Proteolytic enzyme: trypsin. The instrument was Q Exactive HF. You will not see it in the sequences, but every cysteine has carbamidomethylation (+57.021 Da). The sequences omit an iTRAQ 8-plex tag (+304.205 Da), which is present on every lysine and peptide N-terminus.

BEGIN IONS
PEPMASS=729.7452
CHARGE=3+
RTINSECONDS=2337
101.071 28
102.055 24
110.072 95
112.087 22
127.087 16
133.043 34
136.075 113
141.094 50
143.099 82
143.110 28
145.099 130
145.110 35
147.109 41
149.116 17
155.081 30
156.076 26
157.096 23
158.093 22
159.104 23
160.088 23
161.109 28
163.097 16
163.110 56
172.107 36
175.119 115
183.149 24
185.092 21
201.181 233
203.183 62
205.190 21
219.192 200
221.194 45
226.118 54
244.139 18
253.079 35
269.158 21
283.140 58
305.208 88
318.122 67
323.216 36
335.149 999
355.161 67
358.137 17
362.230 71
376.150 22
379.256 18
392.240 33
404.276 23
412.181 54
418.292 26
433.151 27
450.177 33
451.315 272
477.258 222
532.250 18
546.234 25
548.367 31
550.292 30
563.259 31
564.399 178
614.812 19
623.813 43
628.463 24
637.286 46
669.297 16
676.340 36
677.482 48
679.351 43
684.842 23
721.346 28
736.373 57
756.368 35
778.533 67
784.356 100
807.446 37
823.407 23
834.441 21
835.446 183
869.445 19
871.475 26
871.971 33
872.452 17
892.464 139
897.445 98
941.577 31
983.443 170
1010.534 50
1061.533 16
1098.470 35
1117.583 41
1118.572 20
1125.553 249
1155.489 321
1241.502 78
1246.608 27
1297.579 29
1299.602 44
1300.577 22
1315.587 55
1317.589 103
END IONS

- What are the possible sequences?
  1. STGEGVGPQEYTLIK [0.99]

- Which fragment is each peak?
  - imm Q, 101.07
- imm E, 102.06
- imm Y, 136.08
- tag ion, 305.21
- b1, 392.24
- y1, 451.32
- y2, 564.40
- y3, 677.48
- b4, 679.35
- b5, 736.37
- y4, 778.53
- a6, 807.45
- b6, 835.45
- b7, 892.46
- y5, 941.58
- b9, 1117.58
- b10, 1246.61

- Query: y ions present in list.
  y1, y2, y3, y4 and y5.

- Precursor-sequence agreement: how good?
  Calculation gives m/z 729.7421, hence an error of +4.3 ppm.